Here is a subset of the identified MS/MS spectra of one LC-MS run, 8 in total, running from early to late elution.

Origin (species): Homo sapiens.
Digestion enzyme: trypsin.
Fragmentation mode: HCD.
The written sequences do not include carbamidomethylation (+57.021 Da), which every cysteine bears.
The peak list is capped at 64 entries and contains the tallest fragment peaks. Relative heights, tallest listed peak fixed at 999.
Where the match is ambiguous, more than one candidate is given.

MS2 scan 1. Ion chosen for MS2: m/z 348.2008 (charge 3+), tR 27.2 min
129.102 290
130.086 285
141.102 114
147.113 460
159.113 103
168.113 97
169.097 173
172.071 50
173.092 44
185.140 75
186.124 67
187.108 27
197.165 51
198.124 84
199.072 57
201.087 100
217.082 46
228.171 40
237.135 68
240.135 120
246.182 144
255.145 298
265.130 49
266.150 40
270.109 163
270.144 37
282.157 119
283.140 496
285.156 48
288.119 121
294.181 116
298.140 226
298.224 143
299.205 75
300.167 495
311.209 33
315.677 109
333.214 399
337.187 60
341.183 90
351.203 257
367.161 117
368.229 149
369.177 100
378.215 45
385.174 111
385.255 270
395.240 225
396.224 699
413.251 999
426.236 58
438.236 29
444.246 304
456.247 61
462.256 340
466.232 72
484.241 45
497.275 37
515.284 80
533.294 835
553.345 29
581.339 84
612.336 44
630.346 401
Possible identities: {"KGNLPAESVK": "99%"}
Mods: none; Chemical formula: C45H79N13O15; Neutral mass: 1041.581 Da
Peak assignments: 147.113 y1; 246.182 y2; 333.214 y3; 462.256 y4; 533.294 y5; 630.346 y6; 315.677 y6++; 186.124 b2; 300.167 b3; 413.251 b4; 581.339 b6; 129.102 y1-H2O; 130.086 y1-NH3; 228.171 y2-H2O; 444.246 y4-H2O; 515.284 y5-H2O; 612.336 y6-H2O; 168.113 b2-H2O; 169.097 b2-NH3; 282.157 b3-H2O; 283.140 b3-NH3; 395.240 b4-H2O; 396.224 b4-NH3; 198.124 b4-H2O++; 385.255 a4; 553.345 a6; 159.113 int SV-CO; 172.071 int GN; 173.092 int AE-CO; 187.108 int SV; 199.072 int ES-H2O; 201.087 int AE; 217.082 int ES; 270.109 int AES-H2O; 285.156 int GNL; 288.119 int AES; 298.140 int PAE; 385.174 int PAES; 484.241 int PAESV

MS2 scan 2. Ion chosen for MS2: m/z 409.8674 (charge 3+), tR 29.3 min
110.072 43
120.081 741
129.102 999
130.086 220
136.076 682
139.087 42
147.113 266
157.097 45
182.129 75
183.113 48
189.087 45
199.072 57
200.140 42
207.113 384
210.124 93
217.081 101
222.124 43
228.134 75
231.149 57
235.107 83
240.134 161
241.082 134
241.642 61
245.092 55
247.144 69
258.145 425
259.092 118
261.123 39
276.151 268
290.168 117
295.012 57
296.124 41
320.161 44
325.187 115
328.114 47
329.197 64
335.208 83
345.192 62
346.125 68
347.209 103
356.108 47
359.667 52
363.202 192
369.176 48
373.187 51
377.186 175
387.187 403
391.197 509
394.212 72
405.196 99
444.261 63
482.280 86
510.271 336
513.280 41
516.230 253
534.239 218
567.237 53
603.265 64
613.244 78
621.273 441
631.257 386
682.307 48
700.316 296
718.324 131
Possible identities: {"FKAYPSEEEK": "99%"}
Mods: none; Chemical formula: C56H82N12O19; Neutral mass: 1226.580 Da
Peak assignments: 147.113 y1; 276.151 y2; 405.196 y3; 534.239 y4; 621.273 y5; 718.324 y6; 359.667 y6++; 347.209 b3; 510.271 b4; 129.102 y1-H2O; 130.086 y1-NH3; 258.145 y2-H2O; 387.187 y3-H2O; 516.230 y4-H2O; 603.265 y5-H2O; 700.316 y6-H2O; 329.197 b3-H2O; 482.280 a4; 189.087 int SE-CO; 199.072 int SE-H2O; 200.140 int KA; 207.113 int AY-CO; 217.081 int SE; 235.107 int AY; 241.082 int EE-H2O; 259.092 int EE; 261.123 int YP; 328.114 int SEE-H2O; 346.125 int SEE; 363.202 int KAY; 120.081 F immonium; 136.076 Y immonium

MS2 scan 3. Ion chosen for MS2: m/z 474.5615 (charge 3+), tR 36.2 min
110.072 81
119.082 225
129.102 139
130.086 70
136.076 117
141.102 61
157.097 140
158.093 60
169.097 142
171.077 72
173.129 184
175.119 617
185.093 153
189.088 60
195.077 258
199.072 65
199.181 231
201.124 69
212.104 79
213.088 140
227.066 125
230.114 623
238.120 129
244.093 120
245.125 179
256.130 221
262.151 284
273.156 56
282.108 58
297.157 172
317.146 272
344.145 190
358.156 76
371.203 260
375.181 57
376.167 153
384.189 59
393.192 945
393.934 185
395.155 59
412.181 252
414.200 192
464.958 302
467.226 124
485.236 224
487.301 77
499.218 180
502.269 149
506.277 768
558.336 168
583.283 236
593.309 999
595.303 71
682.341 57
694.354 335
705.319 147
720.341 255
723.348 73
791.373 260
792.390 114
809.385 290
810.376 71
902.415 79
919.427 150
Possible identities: {"TQSPAQDTSIMSR": "99%"}
Mods: none; Chemical formula: C56H96N18O23S; Neutral mass: 1420.663 Da
Peak assignments: 175.119 y1; 262.151 y2; 393.192 y3; 506.277 y4; 593.309 y5; 297.157 y5++; 694.354 y6; 809.385 y7; 230.114 b2; 317.146 b3; 414.200 b4; 485.236 b5; 158.093 y1-NH3; 245.125 y2-NH3; 375.181 y3-H2O; 376.167 y3-NH3; 791.373 y7-H2O; 919.427 y8-H2O; 212.104 b2-H2O; 213.088 b2-NH3; 467.226 b5-H2O; 141.102 int PA-CO; 157.097 int SP-CO; 169.097 int PA; 171.077 int TS-H2O; 173.129 int SI-CO; 185.093 int SP; 189.088 int TS; 201.124 int SI; 238.120 int SPA-H2O; 244.093 int QD; 256.130 int SPA; 384.189 int QSPA; 412.181 int PAQD

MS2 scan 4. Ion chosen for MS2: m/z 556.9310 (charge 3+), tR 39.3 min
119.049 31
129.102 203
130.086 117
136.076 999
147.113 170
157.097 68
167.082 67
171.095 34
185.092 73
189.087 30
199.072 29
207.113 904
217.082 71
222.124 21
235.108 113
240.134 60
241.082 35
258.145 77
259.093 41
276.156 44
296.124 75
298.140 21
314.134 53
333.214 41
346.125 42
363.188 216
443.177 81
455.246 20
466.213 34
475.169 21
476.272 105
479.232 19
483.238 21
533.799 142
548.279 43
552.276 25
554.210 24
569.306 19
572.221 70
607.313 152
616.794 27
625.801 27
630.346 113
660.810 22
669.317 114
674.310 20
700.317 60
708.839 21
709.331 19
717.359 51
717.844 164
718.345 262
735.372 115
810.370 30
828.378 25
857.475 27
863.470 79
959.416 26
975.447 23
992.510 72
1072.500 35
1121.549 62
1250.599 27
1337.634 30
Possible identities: {"AYPSEEEKQMLSEK": "99%"}
Mods: none; Chemical formula: C71H113N17O27S; Neutral mass: 1667.771 Da
Peak assignments: 147.113 y1; 276.156 y2; 363.188 y3; 476.272 y4; 607.313 y5; 735.372 y6; 863.470 y7; 992.510 y8; 1121.549 y9; 1250.599 y10; 625.801 y10++; 1337.634 y11; 669.317 y11++; 717.844 y12++; 235.108 b2; 129.102 y1-H2O; 130.086 y1-NH3; 258.145 y2-H2O; 717.359 y6-H2O; 718.345 y6-NH3; 552.276 y9-H2O++; 616.794 y10-H2O++; 660.810 y11-NH3++; 708.839 y12-H2O++; 709.331 y12-NH3++; 207.113 a2; 157.097 int PS-CO; 167.082 int PS-H2O; 185.092 int PS; 189.087 int SE-CO; 199.072 int SE-H2O; 217.082 int SE; 241.082 int EE-H2O; 259.093 int EE; 296.124 int PSE-H2O; 314.134 int PSE; 346.125 int SEE; 443.177 int PSEE; 475.169 int SEEE; 572.221 int PSEEE; 700.317 int PSEEEK; 136.076 Y immonium

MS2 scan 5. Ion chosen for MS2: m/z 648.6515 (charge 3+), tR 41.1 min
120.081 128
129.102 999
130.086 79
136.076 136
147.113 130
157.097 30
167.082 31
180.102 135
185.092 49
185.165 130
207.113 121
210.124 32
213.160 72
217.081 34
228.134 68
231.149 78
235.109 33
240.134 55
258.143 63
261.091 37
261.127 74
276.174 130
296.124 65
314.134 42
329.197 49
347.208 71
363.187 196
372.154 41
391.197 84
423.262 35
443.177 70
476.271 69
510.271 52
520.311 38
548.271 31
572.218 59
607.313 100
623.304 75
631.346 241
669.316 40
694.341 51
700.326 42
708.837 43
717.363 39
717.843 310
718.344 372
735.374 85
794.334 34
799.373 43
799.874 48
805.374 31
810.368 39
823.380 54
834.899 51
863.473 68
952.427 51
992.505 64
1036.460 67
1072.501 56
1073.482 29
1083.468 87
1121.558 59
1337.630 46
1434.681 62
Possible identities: {"FKAYPSEEEKQMLSEK": "99%"}
Mods: none; Chemical formula: C86H134N20O29S; Neutral mass: 1942.933 Da
Peak assignments: 147.113 y1; 363.187 y3; 476.271 y4; 735.374 y6; 863.473 y7; 992.505 y8; 1121.558 y9; 1434.681 y12; 717.843 y12++; 799.373 y13++; 276.174 b2; 347.208 b3; 510.271 b4; 952.427 b8; 1337.630 b11; 669.316 b11++; 834.899 b14++; 129.102 y1-H2O; 130.086 y1-NH3; 258.143 y2-H2O; 717.363 y6-H2O; 718.344 y6-NH3; 708.837 y12-H2O++; 329.197 b3-H2O; 157.097 int PS-CO; 167.082 int PS-H2O; 185.092 int PS; 207.113 int AY-CO; 217.081 int SE; 235.109 int AY; 296.124 int PSE-H2O; 314.134 int PSE; 443.177 int PSEE; 572.218 int PSEEE; 120.081 F immonium; 136.076 Y immonium; 799.874 y13++ isotope

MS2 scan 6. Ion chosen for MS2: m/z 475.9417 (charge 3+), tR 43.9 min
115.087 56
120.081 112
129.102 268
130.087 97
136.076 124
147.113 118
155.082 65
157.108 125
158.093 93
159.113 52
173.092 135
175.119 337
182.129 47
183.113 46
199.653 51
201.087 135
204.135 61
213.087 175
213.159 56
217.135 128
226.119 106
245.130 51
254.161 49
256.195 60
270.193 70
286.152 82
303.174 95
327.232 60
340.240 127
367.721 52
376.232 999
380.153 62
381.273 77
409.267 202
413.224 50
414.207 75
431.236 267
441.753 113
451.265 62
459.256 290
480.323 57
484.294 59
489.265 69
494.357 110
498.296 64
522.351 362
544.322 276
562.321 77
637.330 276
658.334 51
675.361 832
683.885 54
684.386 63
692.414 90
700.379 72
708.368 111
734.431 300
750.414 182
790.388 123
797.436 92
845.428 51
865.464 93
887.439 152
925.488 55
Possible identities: {"RRILPDMLQQR": "99%"}
Mods: none; Chemical formula: C60H108N22O16S; Neutral mass: 1424.803 Da
Peak assignments: 175.119 y1; 303.174 y2; 431.236 y3; 544.322 y4; 675.361 y5; 790.388 y6; 887.439 y7; 157.108 b2++; 270.193 b4++; 376.232 b6++; 441.753 b7++; 498.296 b8++; 562.321 b9++; 158.093 y1-NH3; 286.152 y2-NH3; 413.224 y3-H2O; 414.207 y3-NH3; 658.334 y5-NH3; 409.267 b3-NH3; 522.351 b4-NH3; 734.431 b6-NH3; 367.721 b6-NH3++; 865.464 b7-NH3; 213.087 int PD; 245.130 int ML

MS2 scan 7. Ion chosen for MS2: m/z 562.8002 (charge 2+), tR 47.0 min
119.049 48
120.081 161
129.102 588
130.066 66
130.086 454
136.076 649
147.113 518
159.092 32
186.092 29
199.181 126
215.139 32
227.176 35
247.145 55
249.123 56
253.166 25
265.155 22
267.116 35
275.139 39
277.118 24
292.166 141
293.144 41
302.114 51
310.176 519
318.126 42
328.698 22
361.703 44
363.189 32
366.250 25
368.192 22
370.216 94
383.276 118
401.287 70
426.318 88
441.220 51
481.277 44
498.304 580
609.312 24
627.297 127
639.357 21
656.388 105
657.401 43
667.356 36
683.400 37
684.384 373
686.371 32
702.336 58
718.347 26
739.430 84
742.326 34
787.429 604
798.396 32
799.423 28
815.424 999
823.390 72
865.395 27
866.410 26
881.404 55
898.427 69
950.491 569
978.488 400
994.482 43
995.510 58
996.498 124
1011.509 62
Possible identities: {"ILRDWMYK": "99%"}
Mods: none; Chemical formula: C53H81N13O12S; Neutral mass: 1123.586 Da
Peak assignments: 147.113 y1; 310.176 y2; 441.220 y3; 627.297 y4; 742.326 y5; 898.427 y6; 1011.509 y7; 227.176 b2; 383.276 b3; 498.304 b4; 684.384 b5; 815.424 b6; 978.488 b7; 129.102 y1-H2O; 130.086 y1-NH3; 292.166 y2-H2O; 881.404 y6-NH3; 994.482 y7-NH3; 366.250 b3-NH3; 481.277 b4-NH3; 667.356 b5-NH3; 798.396 b6-NH3; 199.181 a2; 656.388 a5; 787.429 a6; 950.491 a7; 302.114 int DW; 318.126 int WM; 136.076 Y immonium; 159.092 W immonium

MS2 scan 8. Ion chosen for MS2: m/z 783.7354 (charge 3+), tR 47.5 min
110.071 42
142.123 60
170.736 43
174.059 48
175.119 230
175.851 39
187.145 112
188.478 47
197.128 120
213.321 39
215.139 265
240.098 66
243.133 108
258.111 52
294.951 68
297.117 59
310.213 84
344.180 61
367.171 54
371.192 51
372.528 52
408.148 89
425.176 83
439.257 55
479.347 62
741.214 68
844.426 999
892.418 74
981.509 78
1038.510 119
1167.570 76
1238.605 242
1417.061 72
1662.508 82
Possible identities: {"LTLEQGQQLVAEGHPGASQASAR with an M+1 precursor": "85%", "none of these": "15%"}
Mods: none; Chemical formula: C98H162N32O35; Neutral mass: 2348.184 Da (M+1 peak)
Peak assignments: 175.119 y1; 844.426 y9; 1038.510 y11; 1238.605 y13; 215.139 b2; 197.128 b2-H2O; 310.213 b3-H2O; 439.257 b4-H2O; 187.145 a2; 240.098 int EQ-H2O; 243.133 int LE; 258.111 int EQ; 344.180 int TLE; 371.192 int LEQ; 110.071 H immonium